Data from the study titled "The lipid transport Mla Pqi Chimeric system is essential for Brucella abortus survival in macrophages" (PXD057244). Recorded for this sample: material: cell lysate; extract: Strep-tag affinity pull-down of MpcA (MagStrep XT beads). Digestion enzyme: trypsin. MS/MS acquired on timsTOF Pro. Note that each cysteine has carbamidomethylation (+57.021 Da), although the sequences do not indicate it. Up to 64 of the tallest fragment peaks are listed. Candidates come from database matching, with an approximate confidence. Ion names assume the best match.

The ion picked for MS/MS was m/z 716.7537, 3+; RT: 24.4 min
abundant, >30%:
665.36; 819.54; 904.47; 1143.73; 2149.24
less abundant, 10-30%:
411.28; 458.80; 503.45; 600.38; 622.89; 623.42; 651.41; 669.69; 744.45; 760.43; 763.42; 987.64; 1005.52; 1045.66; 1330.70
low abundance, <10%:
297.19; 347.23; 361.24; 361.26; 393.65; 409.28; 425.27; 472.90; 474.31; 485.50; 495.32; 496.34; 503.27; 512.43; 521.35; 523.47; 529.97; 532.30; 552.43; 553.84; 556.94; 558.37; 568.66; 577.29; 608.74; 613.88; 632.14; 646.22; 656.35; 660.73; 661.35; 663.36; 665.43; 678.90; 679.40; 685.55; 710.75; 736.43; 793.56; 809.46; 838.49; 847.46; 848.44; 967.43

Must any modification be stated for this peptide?
None to report.

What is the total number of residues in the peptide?
22 amino acid residues.

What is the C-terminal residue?
Residue: lysine (K).

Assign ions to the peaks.
m/z 347.23: y3 +TVK
m/z 532.30: y5 +GQ
m/z 661.35: y6 +E
m/z 760.43: y7 +V
m/z 847.46: y8 +S
m/z 904.47: y9 +G
m/z 1005.52: y10 +T
m/z 503.27: y10^2
m/z 665.36: y14^2
m/z 763.42: y16^2 +PV
m/z 623.42: b6
m/z 819.54: b8 +PV
m/z 458.80: b9^2 +P
m/z 987.64: b10 +A
m/z 1143.73: b12 +GV
m/z 622.89: b13^2 +T
m/z 651.41: b14^2 +G
m/z 744.45: b16^2 +SV
m/z 656.35: y14-H2O^2
m/z 613.88: b13-H2O^2
m/z 710.75: precursor-H2O^3

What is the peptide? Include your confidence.
IGKKPVPVPAGVTGSVEGQTVK
ID confidence: confident, 99%